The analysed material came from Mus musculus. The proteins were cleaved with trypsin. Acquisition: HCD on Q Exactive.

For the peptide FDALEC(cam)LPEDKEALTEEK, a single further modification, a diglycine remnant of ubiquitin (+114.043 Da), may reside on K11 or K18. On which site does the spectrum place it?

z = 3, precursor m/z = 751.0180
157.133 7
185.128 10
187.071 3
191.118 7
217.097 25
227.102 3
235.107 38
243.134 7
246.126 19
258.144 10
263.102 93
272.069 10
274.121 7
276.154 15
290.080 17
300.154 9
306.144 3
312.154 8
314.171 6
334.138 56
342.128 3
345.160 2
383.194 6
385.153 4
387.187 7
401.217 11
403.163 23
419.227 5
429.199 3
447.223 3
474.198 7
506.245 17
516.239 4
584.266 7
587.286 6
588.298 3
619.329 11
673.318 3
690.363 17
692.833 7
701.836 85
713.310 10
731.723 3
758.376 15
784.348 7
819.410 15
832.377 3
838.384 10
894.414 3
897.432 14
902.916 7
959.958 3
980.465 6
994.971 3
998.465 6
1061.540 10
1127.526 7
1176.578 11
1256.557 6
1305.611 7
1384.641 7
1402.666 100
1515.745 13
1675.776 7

The site turns out to be K11: FDALEC(cam)LPEDK(gg)EALTEEK. The ion evidence from y2 at 276.154, y4 at 506.245 and y6 at 690.363 matches a modified K11 and not a modification on K18.

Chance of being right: 99%
Assignments: internal-AL-28 157.133 | internal-AL 185.128 | internal-DA 187.071 | internal-PE 227.102 | a2 235.107 | internal-LE 243.134 | internal-C(cam)L-28 246.126 | y2-18 258.144 | b2 263.102 | internal-EC(cam)-18 272.069 | internal-C(cam)L 274.121 | y2 276.154 | internal-EC(cam) 290.080 | internal-DAL 300.154 | a3 306.144 | internal-ALE 314.171 | b3 334.138 | internal-PED 342.128 | internal-LEC(cam)-18 385.153 | y3-18 387.187 | internal-LEC(cam) 403.163 | a4 419.227 | internal-DALE 429.199 | b4 447.223 | internal-ALEC(cam) 474.198 | y4 506.245 | internal-PEDK(gg) 584.266 | y5 619.329 | y6 690.363 | y11-18(2+) 692.833 | y11(2+) 701.836 | internal-PEDK(gg)E 713.310 | y12(2+) 758.376 | internal-PEDK(gg)EA 784.348 | y7 819.410 | y13(2+) 838.384 | y14(2+) 902.916 | y16(2+) 994.971 | y8 1061.540 | y9 1176.578 | y10 1305.611 | y11-18 1384.641 | y11 1402.666 | y12 1515.745 | y13 1675.776